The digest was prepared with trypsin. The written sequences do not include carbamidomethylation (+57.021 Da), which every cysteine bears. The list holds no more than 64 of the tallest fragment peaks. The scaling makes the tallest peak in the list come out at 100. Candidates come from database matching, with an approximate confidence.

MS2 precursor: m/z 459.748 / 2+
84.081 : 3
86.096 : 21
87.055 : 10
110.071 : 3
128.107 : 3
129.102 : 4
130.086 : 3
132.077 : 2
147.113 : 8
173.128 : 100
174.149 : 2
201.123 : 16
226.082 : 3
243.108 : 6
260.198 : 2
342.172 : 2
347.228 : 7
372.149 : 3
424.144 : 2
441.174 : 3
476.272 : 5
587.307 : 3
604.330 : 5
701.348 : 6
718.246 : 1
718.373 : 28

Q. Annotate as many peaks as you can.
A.
173.13  a(2)
718.37  y(6)
86.10  imm L/I
201.12  b(2)
87.06  imm N
147.11  y(1)
347.23  y(3)
701.35  y(6)-NH3
243.11  internal-NQ
604.33  y(5)
476.27  y(4)
129.10  y(1)-H2O
130.09  y(1)-NH3
84.08  imm K-NH3
587.31  y(5)-NH3
372.15  internal-NQE
260.20  y(2)

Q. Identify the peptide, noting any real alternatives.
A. SLNQESLK
P(correct): 99%
Runners-up: none found

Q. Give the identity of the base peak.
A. The peak at m/z 173.128 is the ion a(2), which here means the first 2 residues (SL), charge 1+, minus CO.

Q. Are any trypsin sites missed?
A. No site was missed.

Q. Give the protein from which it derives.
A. Chemotaxis regulatory protein ChePep (chePep, O25089, Helicobacter pylori), residues 477 to 484.

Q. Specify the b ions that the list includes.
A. b2.